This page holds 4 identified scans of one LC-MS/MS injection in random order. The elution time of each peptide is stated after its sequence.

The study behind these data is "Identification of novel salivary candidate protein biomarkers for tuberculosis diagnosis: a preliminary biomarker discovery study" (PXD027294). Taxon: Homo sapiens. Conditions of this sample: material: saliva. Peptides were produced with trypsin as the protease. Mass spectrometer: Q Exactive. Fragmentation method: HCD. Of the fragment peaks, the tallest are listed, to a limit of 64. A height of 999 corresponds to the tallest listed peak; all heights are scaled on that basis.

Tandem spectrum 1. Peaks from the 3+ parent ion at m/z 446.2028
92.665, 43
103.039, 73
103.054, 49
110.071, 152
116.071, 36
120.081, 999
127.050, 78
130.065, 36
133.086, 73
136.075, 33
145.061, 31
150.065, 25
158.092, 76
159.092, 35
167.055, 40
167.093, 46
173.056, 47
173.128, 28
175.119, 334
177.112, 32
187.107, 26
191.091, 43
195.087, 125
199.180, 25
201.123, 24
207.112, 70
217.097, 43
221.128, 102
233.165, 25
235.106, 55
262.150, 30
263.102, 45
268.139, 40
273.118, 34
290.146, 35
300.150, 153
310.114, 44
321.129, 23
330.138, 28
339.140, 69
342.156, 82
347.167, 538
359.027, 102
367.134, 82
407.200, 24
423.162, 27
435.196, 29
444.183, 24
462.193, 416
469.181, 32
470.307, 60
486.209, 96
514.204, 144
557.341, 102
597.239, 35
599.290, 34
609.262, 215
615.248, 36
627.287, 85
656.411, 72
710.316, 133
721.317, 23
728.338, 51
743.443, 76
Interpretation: GDGHFITFDGDR, probability 99%
Assigned peaks: 110.071 Imm-H | 120.081 Imm-F | 145.061 a(2) | 158.092 y(1)-NH3 | 167.093 int(GH-CO) | 173.056 b(2) | 175.119 y(1) | 195.087 int(GH) | 235.106 int(FD-CO) | 263.102 int(FD) | 273.118 y(2)-NH3 | 290.146 y(2) | 310.114 int(DGH) | 330.138 y(3)-NH3 | 339.140 a(4) | 342.156 int(GHF) | 347.167 y(3) | 367.134 b(4) | 444.183 y(4)-H2O | 462.193 y(4) | 486.209 a(5) | 514.204 b(5) | 599.290 a(6) | 609.262 y(5) | 627.287 b(6) | 710.316 y(6) | 728.338 b(7)
Recorded at 38.3 min

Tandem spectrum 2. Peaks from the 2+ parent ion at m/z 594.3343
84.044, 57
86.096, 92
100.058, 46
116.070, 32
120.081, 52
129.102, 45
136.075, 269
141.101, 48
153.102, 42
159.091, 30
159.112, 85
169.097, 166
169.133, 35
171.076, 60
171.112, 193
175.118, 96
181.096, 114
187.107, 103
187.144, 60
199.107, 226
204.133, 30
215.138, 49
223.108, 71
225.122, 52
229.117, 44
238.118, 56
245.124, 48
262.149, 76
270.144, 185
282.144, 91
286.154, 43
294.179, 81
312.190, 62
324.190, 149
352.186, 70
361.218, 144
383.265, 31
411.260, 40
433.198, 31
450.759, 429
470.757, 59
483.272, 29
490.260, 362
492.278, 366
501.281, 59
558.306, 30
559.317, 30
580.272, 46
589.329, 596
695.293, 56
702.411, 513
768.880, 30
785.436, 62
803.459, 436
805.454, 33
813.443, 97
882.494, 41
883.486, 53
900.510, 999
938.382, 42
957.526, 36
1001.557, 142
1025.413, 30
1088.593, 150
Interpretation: VSTPTLVEVSR, probability 99%
Assigned peaks: 84.044 Imm-E-H2O | 86.096 Imm-L/I | 159.112 a(2) | 169.097 b(2)-H2O | 171.112 int(TP-CO) | 175.118 y(1) | 181.096 int(TP-H2O) | 187.107 b(2) | 187.144 int(TL-CO) | 199.107 int(TP) | 215.138 int(TL) | 229.117 int(VE) | 245.124 y(2)-NH3 | 262.149 y(2) | 270.144 b(3)-H2O | 294.179 int(PTL-H2O) | 312.190 int(PTL) | 361.218 y(3) | 411.260 int(PTLV) | 450.759 y(8)++ | 490.260 y(4) | 492.278 y(9)-H2O++ | 501.281 y(9)++ | 589.329 y(5) | 702.411 y(6) | 803.459 y(7) | 882.494 y(8)-H2O | 883.486 y(8)-NH3 | 900.510 y(8) | 1001.557 y(9) | 1088.593 y(10)
Recorded at 42.2 min

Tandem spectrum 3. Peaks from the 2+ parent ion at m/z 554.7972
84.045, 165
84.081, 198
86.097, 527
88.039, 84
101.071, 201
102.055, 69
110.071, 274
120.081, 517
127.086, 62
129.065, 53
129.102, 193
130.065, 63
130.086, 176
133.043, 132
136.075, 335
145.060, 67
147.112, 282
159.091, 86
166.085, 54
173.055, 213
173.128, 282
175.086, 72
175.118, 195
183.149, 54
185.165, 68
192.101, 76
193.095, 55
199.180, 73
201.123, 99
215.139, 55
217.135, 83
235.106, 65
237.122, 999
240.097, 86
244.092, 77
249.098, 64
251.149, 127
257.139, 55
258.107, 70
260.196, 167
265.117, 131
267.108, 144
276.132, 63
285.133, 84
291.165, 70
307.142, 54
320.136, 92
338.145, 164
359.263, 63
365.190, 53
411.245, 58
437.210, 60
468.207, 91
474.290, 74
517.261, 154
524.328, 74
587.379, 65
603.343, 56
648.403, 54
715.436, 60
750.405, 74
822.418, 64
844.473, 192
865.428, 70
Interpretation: TYEQLDVLK, probability 99%
Assigned peaks: 84.045 Imm-E-H2O | 84.081 Imm-K-NH3 | 86.097 Imm-L/I | 88.039 Imm-D | 101.071 Imm-Q | 102.055 Imm-E | 129.102 y(1)-H2O | 130.086 y(1)-NH3 | 136.075 Imm-Y | 147.112 y(1) | 237.122 a(2) | 260.196 y(2) | 265.117 b(2) | 359.263 y(3) | 474.290 y(4) | 587.379 y(5) | 715.436 y(6) | 844.473 y(7)
Recorded at 45.7 min

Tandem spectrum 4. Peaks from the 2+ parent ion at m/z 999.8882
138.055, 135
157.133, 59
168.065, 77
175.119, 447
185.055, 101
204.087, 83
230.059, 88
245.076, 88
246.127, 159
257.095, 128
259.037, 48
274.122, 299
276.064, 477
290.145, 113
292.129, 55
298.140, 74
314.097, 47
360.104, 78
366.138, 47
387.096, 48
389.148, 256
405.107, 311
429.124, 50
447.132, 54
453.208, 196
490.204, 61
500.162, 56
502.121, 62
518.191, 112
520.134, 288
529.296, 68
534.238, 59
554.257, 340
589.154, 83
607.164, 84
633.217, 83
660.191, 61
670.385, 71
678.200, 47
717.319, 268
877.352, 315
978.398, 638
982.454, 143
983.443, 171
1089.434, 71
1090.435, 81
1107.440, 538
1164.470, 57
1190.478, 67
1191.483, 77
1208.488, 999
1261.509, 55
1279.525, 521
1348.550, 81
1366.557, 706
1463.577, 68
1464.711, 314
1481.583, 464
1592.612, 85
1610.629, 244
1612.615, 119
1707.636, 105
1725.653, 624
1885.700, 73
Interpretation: IC(+57.02)DEDSATETC(+57.02)YTYDR, probability 99%
Assigned peaks: 175.119 y(1) | 245.076 int(DE) | 246.127 a(2) | 274.122 b(2) | 276.064 int(C(+57.02)D) | 290.145 y(2) | 360.104 int(DED) | 387.096 int(C(+57.02)DE-H2O) | 389.148 b(3) | 405.107 int(C(+57.02)DE) | 447.132 int(DEDS) | 453.208 y(3) | 518.191 b(4) | 520.134 int(C(+57.02)DED) | 554.257 y(4) | 633.217 b(5) | 717.319 y(5) | 877.352 y(6) | 978.398 y(7) | 1089.434 y(8)-H2O | 1090.435 y(8)-H2O 13C | 1107.440 y(8) | 1190.478 y(9)-H2O | 1191.483 y(9)-H2O 13C | 1208.488 y(9) | 1261.509 y(10)-H2O | 1279.525 y(10) | 1348.550 y(11)-H2O | 1366.557 y(11) | 1463.577 y(12)-H2O | 1481.583 y(12) | 1592.612 y(13)-H2O | 1610.629 y(13) | 1707.636 y(14)-H2O | 1725.653 y(14) | 1885.700 y(15)
Recorded at 31.3 min